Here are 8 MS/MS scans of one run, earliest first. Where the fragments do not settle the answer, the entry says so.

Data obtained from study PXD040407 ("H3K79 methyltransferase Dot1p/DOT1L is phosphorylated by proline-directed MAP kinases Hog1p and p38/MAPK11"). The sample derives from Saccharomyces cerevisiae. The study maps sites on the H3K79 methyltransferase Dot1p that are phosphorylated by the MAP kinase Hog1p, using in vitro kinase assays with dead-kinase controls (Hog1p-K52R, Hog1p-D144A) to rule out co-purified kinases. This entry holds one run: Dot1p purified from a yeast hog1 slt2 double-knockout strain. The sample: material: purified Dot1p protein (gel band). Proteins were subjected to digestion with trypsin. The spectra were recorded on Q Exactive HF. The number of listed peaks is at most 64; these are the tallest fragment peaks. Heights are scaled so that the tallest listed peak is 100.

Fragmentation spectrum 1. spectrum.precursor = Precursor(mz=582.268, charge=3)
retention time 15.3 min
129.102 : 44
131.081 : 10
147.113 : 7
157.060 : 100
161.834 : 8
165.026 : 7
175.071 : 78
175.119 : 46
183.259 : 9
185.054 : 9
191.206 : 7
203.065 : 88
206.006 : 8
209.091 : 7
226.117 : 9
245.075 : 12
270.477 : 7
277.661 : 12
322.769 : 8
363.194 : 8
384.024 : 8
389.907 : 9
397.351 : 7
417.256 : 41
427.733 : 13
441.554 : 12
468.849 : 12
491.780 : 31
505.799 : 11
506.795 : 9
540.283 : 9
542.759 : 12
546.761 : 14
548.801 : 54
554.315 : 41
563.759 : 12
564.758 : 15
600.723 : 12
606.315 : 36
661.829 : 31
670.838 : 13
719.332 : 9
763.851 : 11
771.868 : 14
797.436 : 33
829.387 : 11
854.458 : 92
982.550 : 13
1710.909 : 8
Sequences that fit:
1) SDSDEN[Deamidated]NKGGSVHNKR | 0.90
2) SDSDENN[Deamidated]KGGSVHNKR | 0.10
The site of the modification is ambiguous.
Ions assigned for the leading candidate: 175.119 is y1 | 417.256 is y3 | 554.315 is y4 | 277.661 is y4^2 | 797.436 is y7 | 854.458 is y8 | 427.733 is y8^2 | 982.550 is y9 | 491.780 is y9^2 | 548.801 is y10^2 | 606.315 is y11^2 | 670.838 is y12^2 | 771.868 is y14^2 | 203.065 is b2 | 540.283 is y10-NH3^2 | 661.829 is y12-H2O^2 | 185.054 is b2-H2O | 175.071 is a2 | 245.075 is internal DE

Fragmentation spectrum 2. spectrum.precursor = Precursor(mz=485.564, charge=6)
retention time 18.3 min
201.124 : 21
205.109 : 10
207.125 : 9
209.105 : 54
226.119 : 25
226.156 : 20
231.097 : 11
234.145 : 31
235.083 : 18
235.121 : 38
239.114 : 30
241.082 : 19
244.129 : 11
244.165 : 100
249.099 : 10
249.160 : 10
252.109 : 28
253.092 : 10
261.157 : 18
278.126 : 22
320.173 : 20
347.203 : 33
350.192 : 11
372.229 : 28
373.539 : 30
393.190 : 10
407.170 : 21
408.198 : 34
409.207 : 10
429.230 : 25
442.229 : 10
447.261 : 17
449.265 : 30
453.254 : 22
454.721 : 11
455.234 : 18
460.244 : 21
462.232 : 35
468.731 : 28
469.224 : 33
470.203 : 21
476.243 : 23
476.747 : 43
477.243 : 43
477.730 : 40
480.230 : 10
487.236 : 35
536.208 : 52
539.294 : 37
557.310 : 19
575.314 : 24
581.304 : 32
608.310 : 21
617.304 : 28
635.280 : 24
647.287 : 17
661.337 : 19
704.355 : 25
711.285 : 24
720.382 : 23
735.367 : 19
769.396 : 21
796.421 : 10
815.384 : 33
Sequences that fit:
1) [Delta:H(2)C(2)]-HNEEVKTETHGEEEDAHDKKPHASK | 0.25
2) anything else | 0.75
Ions assigned: 234.145 is y2 | 539.294 is y5 | 373.539 is y10^3 | 278.126 is b2 | 407.170 is b3 | 536.208 is b4 | 635.280 is b5 | 608.310 is y11-H2O^2

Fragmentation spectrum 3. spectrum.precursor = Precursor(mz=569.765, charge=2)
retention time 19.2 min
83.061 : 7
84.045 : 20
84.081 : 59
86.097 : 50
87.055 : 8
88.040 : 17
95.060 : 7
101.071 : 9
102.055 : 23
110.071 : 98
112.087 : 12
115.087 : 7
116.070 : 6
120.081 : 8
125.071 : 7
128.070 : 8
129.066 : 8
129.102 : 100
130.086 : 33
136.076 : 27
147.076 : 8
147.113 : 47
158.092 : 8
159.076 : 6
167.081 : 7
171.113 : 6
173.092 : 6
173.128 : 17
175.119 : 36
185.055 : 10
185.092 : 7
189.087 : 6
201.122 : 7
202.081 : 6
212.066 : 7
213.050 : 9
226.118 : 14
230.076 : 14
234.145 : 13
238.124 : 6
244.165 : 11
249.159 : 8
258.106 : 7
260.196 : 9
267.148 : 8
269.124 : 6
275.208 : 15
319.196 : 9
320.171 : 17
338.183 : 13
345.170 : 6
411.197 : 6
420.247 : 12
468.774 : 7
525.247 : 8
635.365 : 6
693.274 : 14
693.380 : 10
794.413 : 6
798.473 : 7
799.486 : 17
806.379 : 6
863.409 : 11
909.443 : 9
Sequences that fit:
1) DNDTSSVTTAK | 0.99
Ions assigned: 147.113 is y1 | 319.196 is y3 | 420.247 is y4 | 693.380 is y7 | 794.413 is y8 | 909.443 is y9 | 230.076 is b2 | 129.102 is y1-H2O | 130.086 is y1-NH3 | 201.122 is y2-NH3 | 338.183 is y7-H2O^2 | 212.066 is b2-H2O | 213.050 is b2-NH3 | 88.040 is a1 | 202.081 is a2 | 84.081 is immonium K-NH3 | 87.055 is immonium N

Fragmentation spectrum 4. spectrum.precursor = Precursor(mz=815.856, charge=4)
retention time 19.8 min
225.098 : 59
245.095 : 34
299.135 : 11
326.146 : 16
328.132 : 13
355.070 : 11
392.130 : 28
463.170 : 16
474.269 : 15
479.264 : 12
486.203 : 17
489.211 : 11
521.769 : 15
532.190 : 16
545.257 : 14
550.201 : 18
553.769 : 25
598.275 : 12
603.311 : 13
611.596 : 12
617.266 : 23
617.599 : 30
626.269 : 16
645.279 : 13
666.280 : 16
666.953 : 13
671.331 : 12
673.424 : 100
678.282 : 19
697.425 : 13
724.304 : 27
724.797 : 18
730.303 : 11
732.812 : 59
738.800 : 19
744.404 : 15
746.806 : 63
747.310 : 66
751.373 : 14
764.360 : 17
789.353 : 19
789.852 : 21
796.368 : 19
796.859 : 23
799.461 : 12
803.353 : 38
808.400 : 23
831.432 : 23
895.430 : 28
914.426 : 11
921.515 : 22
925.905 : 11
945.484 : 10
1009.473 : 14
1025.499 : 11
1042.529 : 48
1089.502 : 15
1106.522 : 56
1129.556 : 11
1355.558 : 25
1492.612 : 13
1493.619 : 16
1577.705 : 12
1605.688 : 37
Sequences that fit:
1) SHTYHHNYSNNHIPMM[Dioxidation]ASPNSGSNAGM[Oxidation]KK | 0.45
2) SHTYHHNYSNNHIPM[Dioxidation]MASPNSGSNAGM[Oxidation]KK | 0.40
The site of the modification is ambiguous.
Ions assigned for the leading candidate: 479.264 is y4 | 751.373 is y7 | 808.400 is y8 | 895.430 is y9 | 1009.473 is y10 | 1106.522 is y11 | 553.769 is y11^2 | 225.098 is b2 | 326.146 is b3 | 489.211 is b4 | 626.269 is b5 | 1355.558 is b11 | 678.282 is b11^2 | 1492.612 is b12 | 746.806 is b12^2 | 1605.688 is b13 | 803.353 is b13^2 | 666.280 is b16^3 | 1493.619 is b27^2 | 744.404 is y8-CH4SO | 831.432 is y9-CH4SO | 1042.529 is y11-CH4SO | 1089.502 is y11-NH3 | 521.769 is y11-CH4SO^2 | 545.257 is y11-NH3^2 | 1129.556 is y12-CH4SO | 598.275 is a5 | 1577.705 is a13 | 299.135 is internal SPN | 392.130 is internal PMM[Dioxidation] | 463.170 is internal PMM[Dioxidation]A | 550.201 is internal PMM[Dioxidation]AS | 747.310 is b12^2+i

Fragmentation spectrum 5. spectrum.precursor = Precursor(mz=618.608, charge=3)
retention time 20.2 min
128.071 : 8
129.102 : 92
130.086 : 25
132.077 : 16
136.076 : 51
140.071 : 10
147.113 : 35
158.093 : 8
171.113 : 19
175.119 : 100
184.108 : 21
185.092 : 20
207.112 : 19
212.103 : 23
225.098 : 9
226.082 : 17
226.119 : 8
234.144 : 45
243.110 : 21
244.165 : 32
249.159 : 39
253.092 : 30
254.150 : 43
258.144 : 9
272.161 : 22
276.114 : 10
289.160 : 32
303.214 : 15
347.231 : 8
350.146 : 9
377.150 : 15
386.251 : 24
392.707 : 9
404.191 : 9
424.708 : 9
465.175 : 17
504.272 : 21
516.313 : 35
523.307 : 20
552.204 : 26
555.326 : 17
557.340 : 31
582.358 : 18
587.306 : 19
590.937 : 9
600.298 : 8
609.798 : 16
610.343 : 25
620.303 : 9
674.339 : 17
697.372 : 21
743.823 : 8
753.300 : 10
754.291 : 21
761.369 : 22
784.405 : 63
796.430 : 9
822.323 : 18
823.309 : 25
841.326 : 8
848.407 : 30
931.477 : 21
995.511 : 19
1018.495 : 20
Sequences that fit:
1) QTHDSMASFSSSHM[Oxidation]KR picked at isotope +1 | 0.90
Ions assigned: 175.119 is y1 | 303.214 is y2 | 587.306 is y4 | 674.339 is y5 | 761.369 is y6 | 848.407 is y7 | 424.708 is y7^2 | 743.823 is y13^2 | 158.093 is y1-NH3 | 386.251 is y3-CH4SO | 523.307 is y4-CH4SO | 610.343 is y5-CH4SO | 697.372 is y6-CH4SO | 784.405 is y7-CH4SO | 392.707 is y7-CH4SO^2 | 931.477 is y8-CH4SO | 212.103 is b2-H2O | 350.146 is b3-NH3 | 465.175 is b4-NH3 | 552.204 is b5-NH3 | 276.114 is b5-H2O^2 | 753.300 is b7-H2O | 754.291 is b7-NH3 | 377.150 is b7-H2O^2 | 841.326 is b8-NH3

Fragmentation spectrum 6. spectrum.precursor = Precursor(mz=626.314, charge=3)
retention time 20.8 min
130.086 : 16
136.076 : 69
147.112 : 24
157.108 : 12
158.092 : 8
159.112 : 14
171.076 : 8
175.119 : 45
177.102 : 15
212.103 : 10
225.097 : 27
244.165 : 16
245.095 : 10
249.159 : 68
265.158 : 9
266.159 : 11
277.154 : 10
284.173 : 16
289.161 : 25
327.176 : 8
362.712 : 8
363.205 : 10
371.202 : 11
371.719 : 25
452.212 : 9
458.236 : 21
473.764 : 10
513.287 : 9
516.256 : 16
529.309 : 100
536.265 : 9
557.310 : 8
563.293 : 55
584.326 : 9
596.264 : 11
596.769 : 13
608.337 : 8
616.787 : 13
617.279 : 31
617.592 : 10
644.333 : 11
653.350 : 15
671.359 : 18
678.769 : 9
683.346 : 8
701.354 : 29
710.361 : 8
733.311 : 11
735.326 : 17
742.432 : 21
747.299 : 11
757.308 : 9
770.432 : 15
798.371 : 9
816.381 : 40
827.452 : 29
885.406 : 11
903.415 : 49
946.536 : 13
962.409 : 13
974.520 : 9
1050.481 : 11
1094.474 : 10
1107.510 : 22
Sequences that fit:
1) RKNNASVGFSN[Deamidated]GSVSSHK | 0.99
Ions assigned: 147.112 is y1 | 284.173 is y2 | 371.202 is y3 | 458.236 is y4 | 557.310 is y5 | 644.333 is y6 | 701.354 is y7 | 816.381 is y8 | 903.415 is y9 | 452.212 is y9^2 | 1050.481 is y10 | 1107.510 is y11 | 513.287 is b4 | 584.326 is b5 | 671.359 is b6 | 770.432 is b7 | 827.452 is b8 | 974.520 is b9 | 710.361 is b14^2 | 130.086 is y1-NH3 | 266.159 is y2-H2O | 177.102 is y3-H2O^2 | 683.346 is y7-H2O | 798.371 is y8-H2O | 885.406 is y9-H2O | 653.350 is b6-H2O | 327.176 is b6-H2O^2 | 742.432 is a7

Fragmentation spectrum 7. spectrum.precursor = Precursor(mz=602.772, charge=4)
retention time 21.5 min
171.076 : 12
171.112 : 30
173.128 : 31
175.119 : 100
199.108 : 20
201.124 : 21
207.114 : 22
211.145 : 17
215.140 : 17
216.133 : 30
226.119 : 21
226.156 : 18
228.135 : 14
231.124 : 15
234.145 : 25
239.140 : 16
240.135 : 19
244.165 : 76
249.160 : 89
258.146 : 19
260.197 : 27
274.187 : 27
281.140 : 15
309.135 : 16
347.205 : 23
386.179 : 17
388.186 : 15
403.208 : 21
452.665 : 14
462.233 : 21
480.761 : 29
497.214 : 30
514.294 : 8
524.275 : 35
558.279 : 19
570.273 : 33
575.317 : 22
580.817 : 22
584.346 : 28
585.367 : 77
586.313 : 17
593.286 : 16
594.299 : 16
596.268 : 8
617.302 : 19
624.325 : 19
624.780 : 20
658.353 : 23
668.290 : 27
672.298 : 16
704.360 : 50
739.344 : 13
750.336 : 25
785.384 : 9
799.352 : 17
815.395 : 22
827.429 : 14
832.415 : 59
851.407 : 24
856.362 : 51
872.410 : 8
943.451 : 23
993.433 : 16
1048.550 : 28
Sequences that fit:
1) ASIDRGLDDESGPTHGNDSGNHR picked at isotope +1 | 0.90
Ions assigned: 175.119 is y1 | 570.273 is y5 | 799.352 is y7 | 856.362 is y8 | 993.433 is y9 | 497.214 is y9^2 | 596.268 is y11^2 | 624.780 is y12^2 | 668.290 is y13^2 | 750.336 is y21^3 | 943.451 is b9 | 244.165 is a3

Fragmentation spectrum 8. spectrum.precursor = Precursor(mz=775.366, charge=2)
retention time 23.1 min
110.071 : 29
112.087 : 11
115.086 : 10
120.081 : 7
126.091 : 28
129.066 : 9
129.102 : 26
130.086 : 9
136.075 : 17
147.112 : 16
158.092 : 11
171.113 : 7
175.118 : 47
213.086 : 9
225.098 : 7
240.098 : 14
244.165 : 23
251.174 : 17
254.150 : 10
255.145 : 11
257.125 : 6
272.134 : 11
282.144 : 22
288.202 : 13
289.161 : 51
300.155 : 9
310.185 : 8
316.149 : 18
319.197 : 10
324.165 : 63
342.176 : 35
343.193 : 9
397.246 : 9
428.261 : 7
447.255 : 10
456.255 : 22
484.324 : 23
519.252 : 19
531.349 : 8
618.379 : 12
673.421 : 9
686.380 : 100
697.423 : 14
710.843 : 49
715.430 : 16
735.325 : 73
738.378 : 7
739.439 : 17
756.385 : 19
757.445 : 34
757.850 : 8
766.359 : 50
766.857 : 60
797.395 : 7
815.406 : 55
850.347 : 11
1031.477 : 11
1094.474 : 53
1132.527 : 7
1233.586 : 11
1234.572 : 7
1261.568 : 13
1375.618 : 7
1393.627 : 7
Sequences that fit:
1) [Acetyl]-EKRPFDSETENR | 0.65
2) EK[Acetyl]RPFDSETENR | 0.20
The site of the modification is ambiguous.
Ions assigned for the leading candidate: 175.118 is y1 | 289.161 is y2 | 519.252 is y4 | 735.325 is y6 | 850.347 is y7 | 1094.474 is y9 | 300.155 is b2 | 456.255 is b3 | 815.406 is b6 | 1031.477 is b8 | 1132.527 is b9 | 1261.568 is b10 | 1375.618 is b11 | 158.092 is y1-NH3 | 272.134 is y2-NH3 | 282.144 is b2-H2O | 797.395 is b6-H2O | 428.261 is a3 | 766.359 is precursor-H2O^2 | 766.857 is precursor-NH3^2 | 112.087 is immonium R-NH3 | 120.081 is immonium F